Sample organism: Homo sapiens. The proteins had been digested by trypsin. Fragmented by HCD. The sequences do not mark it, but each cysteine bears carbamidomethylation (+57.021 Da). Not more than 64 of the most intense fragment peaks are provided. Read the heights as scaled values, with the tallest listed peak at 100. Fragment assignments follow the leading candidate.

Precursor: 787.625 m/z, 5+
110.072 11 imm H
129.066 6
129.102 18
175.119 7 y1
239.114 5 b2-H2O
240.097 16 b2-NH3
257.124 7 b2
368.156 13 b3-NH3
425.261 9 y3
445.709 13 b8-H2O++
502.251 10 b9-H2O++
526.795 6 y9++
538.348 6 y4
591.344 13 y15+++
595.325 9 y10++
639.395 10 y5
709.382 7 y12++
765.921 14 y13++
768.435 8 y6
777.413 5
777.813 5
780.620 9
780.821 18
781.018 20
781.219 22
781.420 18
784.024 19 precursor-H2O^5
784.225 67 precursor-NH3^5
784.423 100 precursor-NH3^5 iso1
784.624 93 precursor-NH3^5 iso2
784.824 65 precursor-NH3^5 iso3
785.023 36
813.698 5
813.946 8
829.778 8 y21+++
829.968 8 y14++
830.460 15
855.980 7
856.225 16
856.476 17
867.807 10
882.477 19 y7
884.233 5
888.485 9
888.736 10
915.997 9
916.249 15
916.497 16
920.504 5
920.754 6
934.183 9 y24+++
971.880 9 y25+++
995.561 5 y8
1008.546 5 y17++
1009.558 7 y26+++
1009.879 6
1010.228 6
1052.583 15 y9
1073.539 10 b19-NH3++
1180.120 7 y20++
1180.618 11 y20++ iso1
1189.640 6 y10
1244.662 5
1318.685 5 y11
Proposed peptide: QQQEGLSHLISIIKDDLEDIKLVEHGLNETIHIR
Assignment confidence: secure, 99%
Other candidates: none
Chemical formula: C172H285N49O56
Share of listed intensity explained: 66%
Source protein: Nucleoporin p54 (NUP54, Q7Z3B4)
Protein positions: 469-502
Observed mass: 3933.089 Da
Order taken from the database: Q3-H8, S11-I13, D15-L17, E18-D19, H32-I33